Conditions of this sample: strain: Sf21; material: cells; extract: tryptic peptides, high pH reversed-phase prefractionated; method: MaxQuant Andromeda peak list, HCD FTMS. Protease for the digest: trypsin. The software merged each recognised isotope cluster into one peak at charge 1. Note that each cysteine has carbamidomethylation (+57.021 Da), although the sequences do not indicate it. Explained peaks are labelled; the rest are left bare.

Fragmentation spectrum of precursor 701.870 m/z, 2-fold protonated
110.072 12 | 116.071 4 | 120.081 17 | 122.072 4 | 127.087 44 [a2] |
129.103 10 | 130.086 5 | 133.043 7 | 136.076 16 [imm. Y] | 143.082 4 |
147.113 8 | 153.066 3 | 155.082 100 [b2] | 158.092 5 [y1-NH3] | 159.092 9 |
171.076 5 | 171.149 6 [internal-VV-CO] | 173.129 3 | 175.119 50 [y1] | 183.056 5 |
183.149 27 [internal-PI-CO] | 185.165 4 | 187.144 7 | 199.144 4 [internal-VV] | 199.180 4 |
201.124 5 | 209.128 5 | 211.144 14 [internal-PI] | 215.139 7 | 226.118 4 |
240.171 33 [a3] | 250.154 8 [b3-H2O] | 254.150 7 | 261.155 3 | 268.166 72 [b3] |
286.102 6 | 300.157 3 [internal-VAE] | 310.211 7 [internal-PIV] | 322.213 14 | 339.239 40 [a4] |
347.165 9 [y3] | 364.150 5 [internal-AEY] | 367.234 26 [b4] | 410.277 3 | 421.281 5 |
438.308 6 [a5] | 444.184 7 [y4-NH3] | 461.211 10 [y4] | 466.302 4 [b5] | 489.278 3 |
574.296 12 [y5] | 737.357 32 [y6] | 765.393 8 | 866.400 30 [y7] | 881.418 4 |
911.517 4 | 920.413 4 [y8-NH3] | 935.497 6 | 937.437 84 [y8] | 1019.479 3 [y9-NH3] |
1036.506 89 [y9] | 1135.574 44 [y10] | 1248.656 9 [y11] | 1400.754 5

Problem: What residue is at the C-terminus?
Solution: Arginine (R)

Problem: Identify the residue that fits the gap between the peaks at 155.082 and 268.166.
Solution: Between the peaks lies a gap of 113.084, matching leucine or isoleucine (L/I), for which the residue mass is 113.084.

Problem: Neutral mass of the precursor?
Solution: 1401.725 Da, which is the difference m/z − 1.00728 multiplied by 2.

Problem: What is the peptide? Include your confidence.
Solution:
1. GPIVVAEYLNGDR: very strong

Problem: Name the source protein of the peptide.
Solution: Large ribosomal subunit protein mL43 (LOC118279022, A0A2H1V5T7, Spodoptera frugiperda), residues 74 to 86.

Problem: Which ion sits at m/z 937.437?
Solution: m/z 937.437 is identified as y8, representing the last 8 residues (AEYLNGDR), charge 1+.

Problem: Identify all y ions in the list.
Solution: y1, y3, y4, y5, y6, y7, y8, y9, y10 and y11.

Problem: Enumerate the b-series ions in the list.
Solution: b2, b3, b4 and b5.